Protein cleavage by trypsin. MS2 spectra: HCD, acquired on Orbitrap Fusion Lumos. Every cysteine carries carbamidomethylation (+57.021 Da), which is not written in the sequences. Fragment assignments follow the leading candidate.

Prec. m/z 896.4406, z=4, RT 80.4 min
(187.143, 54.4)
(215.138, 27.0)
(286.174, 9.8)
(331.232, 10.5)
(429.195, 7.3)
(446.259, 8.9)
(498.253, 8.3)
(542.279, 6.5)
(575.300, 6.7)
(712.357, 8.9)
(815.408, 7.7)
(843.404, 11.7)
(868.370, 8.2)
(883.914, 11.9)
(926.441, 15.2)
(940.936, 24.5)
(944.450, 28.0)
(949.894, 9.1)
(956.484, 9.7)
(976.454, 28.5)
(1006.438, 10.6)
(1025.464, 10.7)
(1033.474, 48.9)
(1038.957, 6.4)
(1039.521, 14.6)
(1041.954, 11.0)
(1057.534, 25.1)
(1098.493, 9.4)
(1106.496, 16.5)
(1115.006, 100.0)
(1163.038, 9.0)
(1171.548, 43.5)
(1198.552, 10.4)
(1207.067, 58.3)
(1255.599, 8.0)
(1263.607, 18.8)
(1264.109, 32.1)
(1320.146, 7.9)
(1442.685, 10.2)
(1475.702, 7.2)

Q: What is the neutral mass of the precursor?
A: With 1.00728 as the proton mass, (m/z − 1.00728) × 4 = 3581.733 Da.

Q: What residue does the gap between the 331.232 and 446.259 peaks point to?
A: A gap of 115.027 fits aspartate (D), residue mass 115.027.

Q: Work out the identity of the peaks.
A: 331.232 (y3), 446.259 (y4), 575.300 (y5), 712.357 (y6), 1475.702 (y12), 883.914 (y14 2+), 940.936 (y15 2+), 976.454 (y16 2+), 1033.474 (y17 2+), 1115.006 (y18 2+), 1171.548 (y19 2+), 1207.067 (y20 2+), 1263.607 (y21 2+), 1320.146 (y22 2+), 215.138 (b2), 286.174 (b3), 815.408 (b8), 944.450 (b9), 1057.534 (b10), 1106.496 (y18-NH3 2+), 1163.038 (y19-NH3 2+), 1198.552 (y20-NH3 2+), 498.253 (b5-H2O), 926.441 (b9-H2O), 1039.521 (b10-H2O), 187.143 (a2), 429.195 (internal-ELAD), 1264.109 (y21 2+ 13C)

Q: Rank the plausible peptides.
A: TLATELADELLAIYNANYQSEYRVEHEDIAK, confident, 99%

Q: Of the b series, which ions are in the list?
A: b2, b3, b8, b9 and b10.

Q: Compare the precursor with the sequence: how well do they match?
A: Using the theoretical m/z of 896.4454, one obtains an error of -5.4 ppm.

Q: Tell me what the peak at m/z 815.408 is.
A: The peak at m/z 815.408 comes from b8, that is, the first 8 residues (TLATELAD), charge 1+.

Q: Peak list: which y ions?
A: y3, y4, y5, y6, y12, y14, y15, y16, y17, y18, y19, y20, y21 and y22.